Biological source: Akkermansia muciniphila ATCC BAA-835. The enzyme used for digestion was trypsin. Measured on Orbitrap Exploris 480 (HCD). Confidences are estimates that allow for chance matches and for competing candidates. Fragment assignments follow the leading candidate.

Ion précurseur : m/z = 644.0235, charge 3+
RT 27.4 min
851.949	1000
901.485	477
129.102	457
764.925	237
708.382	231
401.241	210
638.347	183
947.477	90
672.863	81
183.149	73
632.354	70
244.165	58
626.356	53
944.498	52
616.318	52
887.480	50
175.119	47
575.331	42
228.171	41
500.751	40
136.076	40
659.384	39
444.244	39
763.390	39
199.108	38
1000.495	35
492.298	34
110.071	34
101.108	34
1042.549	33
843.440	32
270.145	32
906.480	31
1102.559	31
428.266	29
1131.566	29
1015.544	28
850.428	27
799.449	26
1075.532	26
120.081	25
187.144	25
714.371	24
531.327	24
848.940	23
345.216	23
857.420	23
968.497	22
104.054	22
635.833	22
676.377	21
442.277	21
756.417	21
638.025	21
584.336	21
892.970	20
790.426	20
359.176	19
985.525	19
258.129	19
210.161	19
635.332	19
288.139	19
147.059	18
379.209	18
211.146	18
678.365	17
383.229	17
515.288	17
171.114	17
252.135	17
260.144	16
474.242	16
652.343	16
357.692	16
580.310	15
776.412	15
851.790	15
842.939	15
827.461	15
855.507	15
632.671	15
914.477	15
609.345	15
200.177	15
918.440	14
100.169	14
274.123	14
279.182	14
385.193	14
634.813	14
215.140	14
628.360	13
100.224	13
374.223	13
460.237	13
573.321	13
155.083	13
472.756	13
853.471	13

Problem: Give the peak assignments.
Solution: 101.108 [a1], 104.054 [imm M], 120.081 [imm F], 155.083 [GP internal], 175.119 [y1], 200.177 [a2], 210.161 [b2-H2O], 211.146 [b2-NH3], 228.171 [b2], 260.144 [C[+71.0371]L-CO internal], 274.123 [VC[+71.0371] internal], 288.139 [C[+71.0371]L internal], 359.176 [C[+71.0371]LA internal], 374.223 [a3], 379.209 [y3], 385.193 [b3-NH3], 428.266 [b7++], 474.242 [y9++], 492.298 [b8++], 575.331 [y5], 584.336 [b10++], 616.318 [y11++], 632.354 [y6], 638.025 [parent-H2O+++], 638.347 [parent-NH3+++], 672.863 [y12++], 678.365 [b12++], 708.382 [y13++], 756.417 [y14-NH3++], 763.390 [y7], 764.925 [y14++], 842.939 [y15-H2O++], 843.440 [y15-NH3++], 850.428 [y8], 851.949 [y15++], 892.970 [y16-NH3++], 901.485 [y16++], 947.477 [y9], 1075.532 [y10]

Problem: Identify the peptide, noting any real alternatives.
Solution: KVC[+71.0371]LALRQPSMGPVFGR (0.90)

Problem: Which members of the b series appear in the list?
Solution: b2, b7, b8, b10 and b12.

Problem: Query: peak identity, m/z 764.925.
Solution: The signal at m/z 764.925 is annotated y14++: the last 14 residues (LALRQPSMGPVFGR), charge 2+.